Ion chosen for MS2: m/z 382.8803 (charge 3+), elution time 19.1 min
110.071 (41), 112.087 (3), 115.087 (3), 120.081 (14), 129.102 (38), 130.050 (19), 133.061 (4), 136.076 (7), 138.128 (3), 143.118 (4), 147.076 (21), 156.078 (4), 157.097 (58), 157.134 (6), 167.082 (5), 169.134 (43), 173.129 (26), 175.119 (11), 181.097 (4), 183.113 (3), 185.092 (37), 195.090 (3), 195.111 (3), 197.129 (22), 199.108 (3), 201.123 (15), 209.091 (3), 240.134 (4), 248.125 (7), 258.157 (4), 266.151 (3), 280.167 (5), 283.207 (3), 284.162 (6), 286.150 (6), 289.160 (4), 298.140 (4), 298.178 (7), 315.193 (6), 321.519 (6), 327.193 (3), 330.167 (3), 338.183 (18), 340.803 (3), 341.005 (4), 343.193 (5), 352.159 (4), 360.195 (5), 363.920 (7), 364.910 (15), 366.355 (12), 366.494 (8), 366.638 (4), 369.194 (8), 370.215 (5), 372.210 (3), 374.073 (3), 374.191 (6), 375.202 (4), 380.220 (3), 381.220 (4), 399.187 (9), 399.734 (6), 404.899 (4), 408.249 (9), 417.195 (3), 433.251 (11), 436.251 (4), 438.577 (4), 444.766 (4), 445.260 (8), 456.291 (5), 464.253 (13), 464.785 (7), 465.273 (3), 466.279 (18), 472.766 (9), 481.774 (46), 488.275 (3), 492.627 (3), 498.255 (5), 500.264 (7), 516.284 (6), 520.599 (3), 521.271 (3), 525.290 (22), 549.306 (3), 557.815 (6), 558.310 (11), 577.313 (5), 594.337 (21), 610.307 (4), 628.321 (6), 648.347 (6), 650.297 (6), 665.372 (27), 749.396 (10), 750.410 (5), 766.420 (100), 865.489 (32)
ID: PSPVTAQKYR
Estimated confidence: 0.99
Elemental formula: C51H83N15O15; Calculated monoisotopic mass: 1145.6193 Da; Explained intensity: 58%; Bonds covered: 9 of 9; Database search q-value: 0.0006; Protein's organism: Homo sapiens; Observed mass: 1145.619 Da
Interpreted peaks: y1 (175.119), y2 (338.183), y3 (466.279), y4 (594.337), y5 (665.372), y6 (766.420), y7 (865.489), y7²⁺ (433.251), y8²⁺ (481.774), y8³⁺ (321.519), y9²⁺ (525.290), b2 (185.092), y4-NH3 (577.313), y4-NH3²⁺ (289.160), y5-NH3 (648.347), y6-NH3 (749.396), y6-NH3²⁺ (375.202), y8-H2O²⁺ (472.766), y9-H2O²⁺ (516.284), b2-H2O (167.082), b5-H2O (464.253), a2 (157.097), int PV-CO (169.134), int VT-CO (173.129), int VT-H2O (183.113), int PV (197.129), int VT (201.123), int SPV-H2O (266.151), int PVT-H2O (280.167), int SPV (284.162), int PVT (298.178), immonium R-NH3 (112.087), immonium Y (136.076)

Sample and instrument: Organisms in this study: Escherichia coli and Homo sapiens. The sample: strain: A549; material: cells. A protease was not used on the sample before the peptides were measured. Which instrument and fragmentation? Orbitrap Exploris 480 and HCD.